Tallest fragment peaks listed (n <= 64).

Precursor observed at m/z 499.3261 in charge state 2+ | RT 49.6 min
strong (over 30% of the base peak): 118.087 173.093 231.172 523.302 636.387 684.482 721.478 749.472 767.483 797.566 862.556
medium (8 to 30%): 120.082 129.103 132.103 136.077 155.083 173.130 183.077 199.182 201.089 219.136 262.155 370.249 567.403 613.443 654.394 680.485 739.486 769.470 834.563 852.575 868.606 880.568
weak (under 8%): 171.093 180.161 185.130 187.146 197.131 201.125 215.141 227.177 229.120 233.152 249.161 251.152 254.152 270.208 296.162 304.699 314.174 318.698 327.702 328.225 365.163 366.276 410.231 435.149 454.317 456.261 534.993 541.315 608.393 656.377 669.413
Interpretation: EALARLLLV
Match confidence: confident, 99%
Other candidates: none
PTMs: none | Monoisotopic mass: 996.6332 Da | Bonds covered: 8 of 8 | From protein: Phosphatidylinositol 4,5-bisphosphate 3-kinase catalytic subunit delta isoform (PIK3CD, O00329) | Location: 544-552 | Organism: Homo sapiens | Order not shown by the fragments: none
Assigned peaks: b7-18 = 749.472, y1 = 118.087, b6-18 = 636.387, b7 = 767.483, b5-18 = 523.302, y7 = 797.566, b8-18 = 862.556, y2 = 231.172, y6 = 684.482, a2 = 173.093, b8 = 880.568, b6 = 654.394, b2 = 201.089, a7 = 739.486, a8 = 852.575, b2-18 = 183.077, b5-18^2 = 262.155, y8 = 868.606, int(LL-28) = 199.182, y5 = 613.443, int(LL) = 227.177, b6-18^2 = 318.698, b6^2 = 327.702, b5 = 541.315, int(LARL) = 454.317, b3-18 = 296.162, int(AL) = 185.130, b3 = 314.174

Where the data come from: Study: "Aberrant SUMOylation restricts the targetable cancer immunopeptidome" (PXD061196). The origin of the sample is Homo sapiens. Sample details: strain: Karpas-1106P; material: cells (cell line); health: primary mediastinal large B-cell lymphoma; extract: HLA class-I bound peptides (W6/32 immunopurification). Data were acquired on peptides that had not been treated with a protease. Fragment spectra were generated by HCD and measured on Q Exactive.